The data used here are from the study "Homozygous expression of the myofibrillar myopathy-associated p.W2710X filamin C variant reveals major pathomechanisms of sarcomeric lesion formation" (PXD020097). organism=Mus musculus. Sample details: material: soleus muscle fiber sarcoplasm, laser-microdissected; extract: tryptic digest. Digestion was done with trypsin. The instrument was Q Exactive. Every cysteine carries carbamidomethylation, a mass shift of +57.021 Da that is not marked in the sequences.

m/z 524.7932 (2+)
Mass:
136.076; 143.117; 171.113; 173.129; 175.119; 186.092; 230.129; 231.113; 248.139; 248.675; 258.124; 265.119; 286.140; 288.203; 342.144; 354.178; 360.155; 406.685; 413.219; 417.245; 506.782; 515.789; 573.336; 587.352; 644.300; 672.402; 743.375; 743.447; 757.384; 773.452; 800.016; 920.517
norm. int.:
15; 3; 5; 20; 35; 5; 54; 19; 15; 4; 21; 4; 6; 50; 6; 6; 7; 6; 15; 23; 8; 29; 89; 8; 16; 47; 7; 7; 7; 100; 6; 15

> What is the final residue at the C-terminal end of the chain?
That is arginine (R).

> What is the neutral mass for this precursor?
Subtract 1.00728 from the m/z and multiply the result by 2: 1047.572 Da.

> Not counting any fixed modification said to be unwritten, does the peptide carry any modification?
Yes, the peptide bears formylation on K5.

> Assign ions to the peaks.
y1 +R (175.119); y2 +I (288.203); y3 +E (417.245); y4 +K(fo) (573.336); y5 +V (672.402); y6 +T (773.452); y7 +F (920.517); b2-H2O (258.124); b3-NH3 (360.155); b6-H2O (743.375); a2 (248.139); parent-H2O^2+ (515.789); internal K(fo)E (286.140)

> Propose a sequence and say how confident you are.
QFTVK(fo)EIR
Match confidence: very likely
Could also be: nothing close

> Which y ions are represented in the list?
y1, y2, y3, y4, y5, y6 and y7.

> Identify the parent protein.
Titin (Ttn, A2ASS6), residues 16849 to 16856.

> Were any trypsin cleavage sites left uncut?
It has none.

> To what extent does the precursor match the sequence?
m/z calculated: 524.7929. Resulting error: +0.5 ppm.